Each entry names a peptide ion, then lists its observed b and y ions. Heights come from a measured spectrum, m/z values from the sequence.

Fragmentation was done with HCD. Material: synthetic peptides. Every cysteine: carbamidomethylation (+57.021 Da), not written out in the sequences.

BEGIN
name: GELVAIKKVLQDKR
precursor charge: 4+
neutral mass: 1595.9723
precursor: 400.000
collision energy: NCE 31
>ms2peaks
(175.119,280) (y1)
(187.071,370) (b2)
(273.653,20) (y4^2+)
(300.155,50) (b3)
(303.214,849) (y2)
(330.195,60) (y5^2+)
(338.885,40) (y8^3+)
(376.580,100) (y9^3+)
(379.730,50) (y6^2+)
(399.224,10) (b4)
(400.259,999) (y10^3+)
(418.241,110) (y3)
(433.282,490) (y11^3+)
(443.777,220) (y7^2+)
(470.977,150) (y12^3+)
(507.825,589) (y8^2+)
(546.299,160) (y4)
(564.367,260) (y9^2+)
(599.885,919) (y10^2+)
(649.419,200) (y11^2+)
(659.383,210) (y5)
(758.452,250) (y6)
(886.547,210) (y7)
(1014.642,40) (y8)
END

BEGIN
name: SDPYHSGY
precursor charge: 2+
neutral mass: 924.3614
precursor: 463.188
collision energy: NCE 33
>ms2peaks
(182.081,500) (y1)
(203.066,490) (b2)
(239.103,160) (y2)
(326.135,80) (y3)
(362.158,999) (y6^2+)
(419.672,20) (y7^2+)
(463.182,599) (b4)
(626.257,350) (y5)
(687.273,30) (b6)
(723.310,559) (y6)
(838.337,20) (y7)
END

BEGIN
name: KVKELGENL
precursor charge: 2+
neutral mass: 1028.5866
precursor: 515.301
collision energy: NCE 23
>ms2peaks
(132.102,141) (y1)
(228.171,197) (b2)
(246.145,549) (y2)
(356.266,113) (b3)
(392.732,70) (b7^2+)
(432.209,84) (y4)
(449.753,999) (b8^2+)
(485.308,113) (b4)
(545.293,127) (y5)
(598.392,295) (b5)
(655.414,98) (b6)
(674.336,141) (y6)
(784.456,746) (b7)
(802.430,506) (y7)
(898.499,253) (b8)
(901.499,478) (y8)
END

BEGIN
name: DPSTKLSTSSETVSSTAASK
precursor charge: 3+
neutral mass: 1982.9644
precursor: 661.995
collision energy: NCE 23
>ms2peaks
(147.113,10) (y1)
(213.087,40) (b2)
(234.145,50) (y2)
(300.119,20) (b3)
(305.182,30) (y3)
(375.703,50) (y8^2+)
(376.219,50) (y4)
(401.167,10) (b4)
(426.227,50) (y9^2+)
(459.232,20) (b9^2+)
(477.267,60) (y5)
(490.748,20) (y10^2+)
(502.748,30) (b10^2+)
(529.262,20) (b5)
(534.264,20) (y11^2+)
(564.299,210) (y6)
(567.270,180) (b11^2+)
(577.780,20) (y12^2+)
(617.794,360) (b12^2+)
(642.346,30) (b6)
(651.331,999) (y7)
(667.328,110) (b13^2+)
(710.844,100) (b14^2+)
(729.378,30) (b7)
(750.399,320) (y8)
(792.410,20) (y16^2+)
(830.425,30) (b8)
(842.934,10) (y17^2+)
(851.447,270) (y9)
(875.921,20) (b18^2+)
(886.450,50) (y18^2+)
(917.457,50) (b9)
(980.490,50) (y10)
(1004.490,30) (b10)
(1067.521,20) (y11)
(1133.532,70) (b11)
(1234.580,60) (b12)
END

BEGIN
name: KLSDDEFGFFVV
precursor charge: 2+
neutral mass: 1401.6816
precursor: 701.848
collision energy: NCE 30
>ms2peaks
(118.086,80) (y1)
(217.155,340) (y2)
(364.223,40) (y3)
(444.245,30) (b4)
(446.706,70) (b8^2+)
(520.240,60) (b9^2+)
(559.272,30) (b5)
(593.774,30) (b10^2+)
(688.315,50) (b6)
(835.383,100) (b7)
(892.405,360) (b8)
(1039.473,999) (b9)
(1186.542,939) (b10)
(1285.610,90) (b11)
END